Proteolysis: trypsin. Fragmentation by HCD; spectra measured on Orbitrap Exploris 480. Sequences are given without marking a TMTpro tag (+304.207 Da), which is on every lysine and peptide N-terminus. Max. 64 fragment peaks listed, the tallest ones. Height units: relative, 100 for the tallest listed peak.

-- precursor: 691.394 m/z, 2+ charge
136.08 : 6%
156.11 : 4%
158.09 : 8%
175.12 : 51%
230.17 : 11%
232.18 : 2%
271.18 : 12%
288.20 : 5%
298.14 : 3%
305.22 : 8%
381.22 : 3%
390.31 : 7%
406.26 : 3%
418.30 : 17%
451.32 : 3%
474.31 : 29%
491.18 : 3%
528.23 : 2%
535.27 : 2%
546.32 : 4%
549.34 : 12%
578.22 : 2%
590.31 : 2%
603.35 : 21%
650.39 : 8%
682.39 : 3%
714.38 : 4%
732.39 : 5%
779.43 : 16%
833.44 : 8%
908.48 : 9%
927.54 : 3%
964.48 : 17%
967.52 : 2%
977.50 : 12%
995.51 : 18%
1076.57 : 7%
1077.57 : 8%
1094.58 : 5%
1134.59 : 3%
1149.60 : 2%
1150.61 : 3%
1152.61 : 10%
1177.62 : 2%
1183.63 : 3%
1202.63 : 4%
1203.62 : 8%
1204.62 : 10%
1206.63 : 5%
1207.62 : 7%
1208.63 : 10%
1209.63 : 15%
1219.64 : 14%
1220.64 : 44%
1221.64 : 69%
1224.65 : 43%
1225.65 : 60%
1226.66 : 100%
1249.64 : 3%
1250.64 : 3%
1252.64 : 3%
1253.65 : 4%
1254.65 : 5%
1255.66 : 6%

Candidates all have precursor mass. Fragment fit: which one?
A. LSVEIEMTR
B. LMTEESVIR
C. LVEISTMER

The answer is B. The matched b and y ions number 3 for A, 14 for B and 3 for C.

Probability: 99%
Peak annotations: 158.09 y(1)-NH3 | 175.12 y(1) | 271.18 y(2)-NH3 | 288.20 y(2) | 305.22 tag ion | 390.31 a(1) | 418.30 b(1) | 474.31 y(4) | 491.18 internal MTEE | 549.34 b(2) | 603.35 y(5) | 650.39 b(3) | 682.39 parent-H2O^2 | 714.38 y(6)-H2O | 732.39 y(6) | 779.43 b(4) | 833.44 y(7) | 908.48 b(5) | 964.48 y(8) | 967.52 a(6) | 977.50 b(6)-H2O | 995.51 b(6) | 1076.57 b(7)-H2O | 1077.57 b(7)-H2O isotope | 1094.58 b(7)